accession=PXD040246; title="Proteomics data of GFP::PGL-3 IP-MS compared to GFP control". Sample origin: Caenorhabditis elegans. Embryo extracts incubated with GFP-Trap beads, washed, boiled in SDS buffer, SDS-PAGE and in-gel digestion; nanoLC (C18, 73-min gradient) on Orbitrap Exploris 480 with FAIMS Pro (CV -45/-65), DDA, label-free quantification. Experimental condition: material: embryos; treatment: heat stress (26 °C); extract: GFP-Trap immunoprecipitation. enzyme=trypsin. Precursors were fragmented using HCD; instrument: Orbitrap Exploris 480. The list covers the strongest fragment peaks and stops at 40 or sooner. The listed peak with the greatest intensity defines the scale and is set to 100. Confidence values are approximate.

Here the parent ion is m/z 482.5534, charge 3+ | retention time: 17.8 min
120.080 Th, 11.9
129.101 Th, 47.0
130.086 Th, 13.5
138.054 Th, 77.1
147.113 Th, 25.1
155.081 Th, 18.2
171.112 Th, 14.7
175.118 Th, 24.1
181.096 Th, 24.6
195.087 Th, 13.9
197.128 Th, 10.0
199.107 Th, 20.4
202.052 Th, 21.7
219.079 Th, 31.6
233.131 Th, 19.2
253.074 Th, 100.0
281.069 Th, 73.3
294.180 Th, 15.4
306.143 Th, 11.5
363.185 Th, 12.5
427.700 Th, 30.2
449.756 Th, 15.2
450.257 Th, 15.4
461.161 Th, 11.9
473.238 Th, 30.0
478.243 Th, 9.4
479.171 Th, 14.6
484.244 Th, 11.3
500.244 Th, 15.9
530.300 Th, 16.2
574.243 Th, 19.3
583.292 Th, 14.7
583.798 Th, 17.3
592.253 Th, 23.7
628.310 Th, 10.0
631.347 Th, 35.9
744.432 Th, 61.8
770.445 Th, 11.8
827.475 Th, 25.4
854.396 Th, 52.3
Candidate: C[+39.9949]HPTLPEQHSEK
Confidence in the match: 75%
Other possibilities: -
Observed mass: 1444.638 Da
Interpreted peaks: 129.10 y1-H2O, 130.09 y1-NH3, 147.11 y1, 171.11 internal PT-CO, 181.10 internal PT-H2O, 199.11 internal PT, 253.07 a2, 281.07 b2, 306.14 y5-NH3++, 363.19 y3, 427.70 y7++, 461.16 b4-H2O, 479.17 b4, 484.24 y8++, 500.24 y4, 574.24 b5-H2O, 583.29 y10++, 583.80 y10++ isotope, 592.25 b5, 628.31 y5, 854.40 y7